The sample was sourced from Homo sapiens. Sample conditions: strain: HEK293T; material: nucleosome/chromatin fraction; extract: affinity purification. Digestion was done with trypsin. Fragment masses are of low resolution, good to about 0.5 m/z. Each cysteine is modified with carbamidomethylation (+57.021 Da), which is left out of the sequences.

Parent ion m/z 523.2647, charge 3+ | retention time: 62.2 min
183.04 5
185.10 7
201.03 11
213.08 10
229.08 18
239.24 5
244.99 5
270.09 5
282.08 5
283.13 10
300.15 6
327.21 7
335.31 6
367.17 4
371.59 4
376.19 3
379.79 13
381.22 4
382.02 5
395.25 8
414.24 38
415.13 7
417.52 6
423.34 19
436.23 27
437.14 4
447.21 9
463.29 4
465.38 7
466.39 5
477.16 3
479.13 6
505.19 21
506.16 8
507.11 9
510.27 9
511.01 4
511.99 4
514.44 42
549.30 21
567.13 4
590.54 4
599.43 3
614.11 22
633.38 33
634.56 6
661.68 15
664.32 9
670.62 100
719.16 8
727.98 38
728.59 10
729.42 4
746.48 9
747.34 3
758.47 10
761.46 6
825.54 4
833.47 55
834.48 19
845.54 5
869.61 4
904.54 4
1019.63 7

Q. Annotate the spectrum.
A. 335.31 = y2; 436.23 = y3; 549.30 = y4; 664.32 = y5; 614.11 = y10++; 670.62 = y11++; 447.21 = y11+++; 727.98 = y12++; 229.08 = b2; 599.43 = b5; 300.15 = b5++; 746.48 = b6; 833.47 = b7; 904.54 = b8; 1019.63 = b9; 510.27 = b9++; 437.14 = y3 isotope; 747.34 = b6 isotope; 834.48 = b7 isotope

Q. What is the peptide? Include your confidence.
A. IDIEKFSADLTCR (confidence 99%)